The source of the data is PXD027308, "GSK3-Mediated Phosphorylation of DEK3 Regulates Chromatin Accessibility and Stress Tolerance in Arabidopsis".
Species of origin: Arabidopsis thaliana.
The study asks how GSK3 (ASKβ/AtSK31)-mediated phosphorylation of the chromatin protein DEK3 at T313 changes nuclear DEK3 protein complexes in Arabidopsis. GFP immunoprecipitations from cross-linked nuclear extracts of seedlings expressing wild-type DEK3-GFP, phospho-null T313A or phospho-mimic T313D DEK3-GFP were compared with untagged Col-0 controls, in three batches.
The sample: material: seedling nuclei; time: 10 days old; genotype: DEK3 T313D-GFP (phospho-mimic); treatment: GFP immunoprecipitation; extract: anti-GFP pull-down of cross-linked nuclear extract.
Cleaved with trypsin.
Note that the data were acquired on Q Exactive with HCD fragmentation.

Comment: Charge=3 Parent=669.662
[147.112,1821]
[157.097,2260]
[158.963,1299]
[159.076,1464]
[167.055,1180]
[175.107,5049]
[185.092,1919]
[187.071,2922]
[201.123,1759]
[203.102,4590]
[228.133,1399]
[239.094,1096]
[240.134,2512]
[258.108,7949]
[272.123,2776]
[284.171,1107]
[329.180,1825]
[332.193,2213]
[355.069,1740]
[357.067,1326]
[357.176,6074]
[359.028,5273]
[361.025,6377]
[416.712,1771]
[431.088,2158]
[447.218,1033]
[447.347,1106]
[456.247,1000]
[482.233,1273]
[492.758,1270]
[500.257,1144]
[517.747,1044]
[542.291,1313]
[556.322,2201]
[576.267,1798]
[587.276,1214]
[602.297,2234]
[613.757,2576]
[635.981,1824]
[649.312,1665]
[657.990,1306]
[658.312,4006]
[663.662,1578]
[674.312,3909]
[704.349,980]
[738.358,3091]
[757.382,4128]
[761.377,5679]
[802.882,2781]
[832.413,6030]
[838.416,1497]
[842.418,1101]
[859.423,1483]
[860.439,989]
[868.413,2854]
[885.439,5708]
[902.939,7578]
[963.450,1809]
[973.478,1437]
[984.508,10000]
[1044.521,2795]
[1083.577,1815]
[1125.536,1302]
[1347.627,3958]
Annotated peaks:
147.112	y1 +K
332.193	y4 +AGG
447.218	y5 +N(deam)
576.267	y6 +E
704.349	y7 +K
761.377	y8 +G
832.413	y9 +A
416.712	y9²⁺
963.450	y10 +M
482.233	y10²⁺
517.747	y11²⁺ +A
1347.627	y14 +PSE
674.312	y14²⁺
738.358	y15²⁺ +K
802.882	y16²⁺ +E
859.423	y17²⁺ +L
902.939	y18²⁺ +S
602.297	y18³⁺
635.981	y19³⁺ +T
203.102	b2 +TT
973.478	b9
1044.521	b10 +A
185.092	b2-H2O
272.123	b3-H2O
175.107	a2
663.662	precursor-H2O³⁺
159.076	internal-N(deam)A-CO
187.071	internal-N(deam)A
201.123	internal-SL
Interpretation: TTSLEKPSEAMAGKEN(deam)AGGK
Probability: 98%
PTMs: deamidation on N16
Formula: C82H139N23O33S
Bond coverage: 15 of 19
Order taken from the database: P7-E9, A17-G19